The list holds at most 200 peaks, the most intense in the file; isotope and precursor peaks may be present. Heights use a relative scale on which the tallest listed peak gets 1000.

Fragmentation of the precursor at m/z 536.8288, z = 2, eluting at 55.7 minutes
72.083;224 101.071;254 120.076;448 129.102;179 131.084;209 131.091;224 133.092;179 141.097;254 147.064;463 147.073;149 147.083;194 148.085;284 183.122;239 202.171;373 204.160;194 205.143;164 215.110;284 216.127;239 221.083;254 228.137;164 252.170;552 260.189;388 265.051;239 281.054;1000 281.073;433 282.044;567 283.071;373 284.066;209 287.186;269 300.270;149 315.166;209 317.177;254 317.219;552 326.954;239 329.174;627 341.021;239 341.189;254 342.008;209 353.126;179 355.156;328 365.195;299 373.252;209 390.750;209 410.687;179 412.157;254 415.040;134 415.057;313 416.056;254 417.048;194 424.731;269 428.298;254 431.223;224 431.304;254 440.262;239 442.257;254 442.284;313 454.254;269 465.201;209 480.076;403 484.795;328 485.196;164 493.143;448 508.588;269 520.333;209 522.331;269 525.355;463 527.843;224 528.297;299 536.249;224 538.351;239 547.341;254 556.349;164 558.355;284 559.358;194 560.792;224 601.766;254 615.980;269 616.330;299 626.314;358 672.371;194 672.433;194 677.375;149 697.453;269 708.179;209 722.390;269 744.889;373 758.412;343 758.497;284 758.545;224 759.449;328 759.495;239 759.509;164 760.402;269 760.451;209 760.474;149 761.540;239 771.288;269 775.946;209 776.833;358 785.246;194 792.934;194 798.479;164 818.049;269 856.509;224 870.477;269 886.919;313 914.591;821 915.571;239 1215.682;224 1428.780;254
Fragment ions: y(3) +LGK at 317.22; y(5) +QL at 558.36; b(4) at 315.17; y(1)-18 at 129.10; y(10)-17(2+) at 484.80; b(7)-17 at 626.31; imm(V) at 72.08; imm(Q) at 101.07; y(5) 13C at 559.36
Peptide call: SAGVSIQLLGK [fairly confident]
Elemental formula: C47H85N13O15
Calculated monoisotopic mass: 1071.6288 Da
Explained intensity: 8%
Backbone bonds with an ion: 3 of 10
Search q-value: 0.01
Protein match: Large ribosomal subunit protein uL2 (rplB, A0QSD4)
Position in protein: 158-168
Species: Mycolicibacterium smegmatis
Precursor neutral mass: 1071.643 Da

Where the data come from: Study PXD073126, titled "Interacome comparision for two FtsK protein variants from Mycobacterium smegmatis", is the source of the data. The sample analysed here came from Mycolicibacterium smegmatis MKD8. Cells at OD600 0.8 were lysed by sonication and subjected to HaloTag magnetic bead pull-down, then on-bead trypsin digestion and STAGE-tip desalting. NanoLC C18 40 min gradient on a Synapt XS, ESI+ ion mobility DDA (HDDDA). Sample conditions: material: cell lysate; genotype: N-terminally truncated FtsK-HaloTag (sFtsK-HT); time: exponential phase (OD600 about 0.8); extract: HaloTag affinity pull-down, on-bead tryptic digest. Proteins were subjected to digestion with trypsin. Instrument used: Synapt XS.